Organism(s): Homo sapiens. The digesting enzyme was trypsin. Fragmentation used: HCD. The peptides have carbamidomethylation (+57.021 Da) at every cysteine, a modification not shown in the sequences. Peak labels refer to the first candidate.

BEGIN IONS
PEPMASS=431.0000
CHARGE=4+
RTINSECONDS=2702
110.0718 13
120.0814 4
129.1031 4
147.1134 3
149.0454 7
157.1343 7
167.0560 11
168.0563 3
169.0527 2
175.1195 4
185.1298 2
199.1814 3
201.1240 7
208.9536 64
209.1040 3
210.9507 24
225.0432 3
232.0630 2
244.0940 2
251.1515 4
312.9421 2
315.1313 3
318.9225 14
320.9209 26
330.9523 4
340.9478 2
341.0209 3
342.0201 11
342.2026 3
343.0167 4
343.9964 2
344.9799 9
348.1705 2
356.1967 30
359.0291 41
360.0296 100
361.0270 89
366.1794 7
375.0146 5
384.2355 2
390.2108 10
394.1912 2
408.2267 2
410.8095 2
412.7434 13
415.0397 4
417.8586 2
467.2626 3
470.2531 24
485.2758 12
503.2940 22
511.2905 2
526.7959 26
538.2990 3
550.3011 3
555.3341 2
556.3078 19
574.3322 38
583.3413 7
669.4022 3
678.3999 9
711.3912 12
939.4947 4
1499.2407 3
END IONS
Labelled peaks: y1+ at 175.12, y4+ at 390.21, y5+ at 503.29, y6+ at 574.33, y7+ at 711.39, y7++ at 356.20, y8++ at 412.74, y9+ at 939.49, y9++ at 470.25, y10++ at 526.80, y11++ at 583.34, b4+ at 485.28, b5+ at 556.31, b6+ at 669.40, b4-H2O+ at 467.26, b5-H2O+ at 538.30, internal N(+0.98)QA at 315.13, internal LLD at 342.20, internal DLH at 366.18, imm(H) at 110.07
Proposed peptides: {"KLN(+0.98)QALLDLHALGSAR": "low, 55%", "KLNQ(+0.98)ALLDLHALGSAR": "low, 45%"}
The doubt is over which residue is modified.
Organism: Homo sapiens
Precursor neutral mass: 1719.971 Da